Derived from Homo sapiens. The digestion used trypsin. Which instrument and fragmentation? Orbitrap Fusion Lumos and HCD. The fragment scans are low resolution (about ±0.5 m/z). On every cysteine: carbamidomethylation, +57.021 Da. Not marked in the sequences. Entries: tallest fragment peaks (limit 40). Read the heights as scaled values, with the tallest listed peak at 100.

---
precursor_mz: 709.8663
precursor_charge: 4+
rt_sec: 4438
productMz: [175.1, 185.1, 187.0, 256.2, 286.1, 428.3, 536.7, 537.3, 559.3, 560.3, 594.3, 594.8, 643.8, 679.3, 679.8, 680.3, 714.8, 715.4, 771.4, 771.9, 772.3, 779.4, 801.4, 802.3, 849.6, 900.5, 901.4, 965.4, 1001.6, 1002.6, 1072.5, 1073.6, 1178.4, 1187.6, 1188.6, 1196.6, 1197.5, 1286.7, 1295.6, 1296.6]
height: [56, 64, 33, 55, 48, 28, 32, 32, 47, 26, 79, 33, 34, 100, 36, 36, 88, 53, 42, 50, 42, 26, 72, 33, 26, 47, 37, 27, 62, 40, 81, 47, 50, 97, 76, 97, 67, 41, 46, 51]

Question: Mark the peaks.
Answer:
y1 +R 175.1
y5 559.3
y7 +NK 801.4
y8 +V 900.5
y9 +T 1001.6
y10 +A 1072.5
y11 +D 1187.6
y11 2+ 594.3
y12 +V 1286.7
y12 2+ 643.8
y13 2+ +A 679.3
y14 2+ +A 714.8
y15 2+ +L 771.9
y17 2+ +GV 849.6
b8 779.4
b10 +AD 965.4
b13 +SSG 1196.6
b14 +V 1295.6
a5 428.3
y7 iso1 802.3
y9 iso1 1002.6
y10 iso1 1073.6
y11 iso1 1188.6
b13 iso1 1197.5

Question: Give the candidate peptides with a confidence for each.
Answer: AAEALHGEADSSGVLAAVDATVNKALAER 0.99

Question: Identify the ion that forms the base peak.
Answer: The signal at m/z 679.3 corresponds to y13 2+, namely the last 13 residues (AVDATVNKALAER), charge 2+.

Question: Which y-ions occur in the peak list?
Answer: y1, y5, y7, y8, y9, y10, y11, y12, y13, y14, y15 and y17.

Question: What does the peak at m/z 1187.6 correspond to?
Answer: What appears at m/z 1187.6 is y11, namely the last 11 residues (DATVNKALAER), charge 1+.

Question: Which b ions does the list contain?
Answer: b8, b10, b13 and b14.